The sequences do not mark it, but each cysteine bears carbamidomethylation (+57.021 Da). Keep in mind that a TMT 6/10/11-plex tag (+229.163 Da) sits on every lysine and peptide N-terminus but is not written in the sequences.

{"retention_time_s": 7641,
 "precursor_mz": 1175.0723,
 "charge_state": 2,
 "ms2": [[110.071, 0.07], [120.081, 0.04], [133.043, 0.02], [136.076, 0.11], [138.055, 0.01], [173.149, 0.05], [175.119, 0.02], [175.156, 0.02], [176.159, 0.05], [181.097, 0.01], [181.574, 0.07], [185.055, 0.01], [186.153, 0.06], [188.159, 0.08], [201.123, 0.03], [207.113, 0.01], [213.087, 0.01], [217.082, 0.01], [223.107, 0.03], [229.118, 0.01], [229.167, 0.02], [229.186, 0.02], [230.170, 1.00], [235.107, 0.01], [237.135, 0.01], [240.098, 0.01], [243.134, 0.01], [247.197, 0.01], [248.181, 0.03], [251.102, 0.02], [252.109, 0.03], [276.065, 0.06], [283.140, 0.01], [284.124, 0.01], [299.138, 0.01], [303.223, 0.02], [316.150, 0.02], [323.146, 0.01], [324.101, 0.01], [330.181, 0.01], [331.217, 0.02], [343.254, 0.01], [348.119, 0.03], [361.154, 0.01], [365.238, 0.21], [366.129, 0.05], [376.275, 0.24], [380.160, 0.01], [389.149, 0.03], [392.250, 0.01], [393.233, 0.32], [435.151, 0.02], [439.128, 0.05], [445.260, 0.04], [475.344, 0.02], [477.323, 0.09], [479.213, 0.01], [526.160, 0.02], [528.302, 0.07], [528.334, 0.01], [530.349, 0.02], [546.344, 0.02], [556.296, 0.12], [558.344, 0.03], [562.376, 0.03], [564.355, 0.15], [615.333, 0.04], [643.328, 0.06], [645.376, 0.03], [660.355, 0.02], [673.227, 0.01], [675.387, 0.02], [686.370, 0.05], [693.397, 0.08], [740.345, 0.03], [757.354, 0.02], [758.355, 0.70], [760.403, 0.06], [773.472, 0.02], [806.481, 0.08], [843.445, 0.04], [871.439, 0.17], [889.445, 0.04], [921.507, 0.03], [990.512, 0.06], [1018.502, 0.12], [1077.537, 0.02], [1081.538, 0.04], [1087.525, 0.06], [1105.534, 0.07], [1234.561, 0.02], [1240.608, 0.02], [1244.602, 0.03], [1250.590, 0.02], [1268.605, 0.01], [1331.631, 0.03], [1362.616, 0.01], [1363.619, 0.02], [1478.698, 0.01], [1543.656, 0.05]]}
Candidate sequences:
- YYSDLFSYCDIESTK | 99%
Elemental formula: C101[13C]8H159N19[15N]2O34S | Calculated monoisotopic mass: 2348.1288 Da | Backbone bonds with an ion: 14 of 14 | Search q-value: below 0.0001 | Protein match: RalBP1-associated Eps domain-containing protein 1 (Reps1, O54916) | Residues: 13-27 | Protein's organism: Mus musculus | Residues the ladder does not order: none
Ion assignments:
* 376.275 = y1
* 477.323 = y2
* 564.355 = y3
* 693.397 = y4
* 806.481 = y5
* 921.507 = y6
* 1081.538 = y7
* 1244.602 = y8
* 1331.631 = y9
* 1478.698 = y10
* 393.233 = b1
* 556.296 = b2
* 643.328 = b3
* 758.355 = b4
* 871.439 = b5
* 1018.502 = b6
* 1105.534 = b7
* 1268.605 = b8
* 1543.656 = b10
* 546.344 = y3-H2O
* 675.387 = y4-H2O
* 740.345 = b4-H2O
* 1087.525 = b7-H2O
* 1250.590 = b8-H2O
* 365.238 = a1
* 528.302 = a2
* 615.333 = a3
* 843.445 = a5
* 990.512 = a6
* 1077.537 = a7
* 1240.608 = a8
* 201.123 = int DL-CO
* 207.113 = int FS-CO
* 217.082 = int ES
* 223.107 = int YS-CO
* 229.118 = int DL
* 235.107 = int FS
* 243.134 = int IE
* 251.102 = int YS
* 276.065 = int CD
* 316.150 = int SDL
* 324.101 = int YC
* 348.119 = int YSD-H2O
* 366.129 = int YSD
* 389.149 = int CDI
* 439.128 = int YCD
* 479.213 = int YSDL
* 526.160 = int SYCD
* 120.081 = imm(F)
* 133.043 = imm(C(cam))
* 136.076 = imm(Y)
* 230.170 = cleaved tag

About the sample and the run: Sampled organism(s): Mus musculus. Conditions of this sample: strain: C57BL/6J background; material: hippocampus; time: postnatal day 20; extract: total proteome (phospho-enrichment flow-through), high-pH reversed-phase fraction; tmt mix: 5 control and 5 Ndr1/2 double knockout hippocampi; fraction: high-pH fraction 4. Proteolytic enzyme: trypsin. The peptide ions were fragmented by HCD; the mass spectrometer was Orbitrap Eclipse.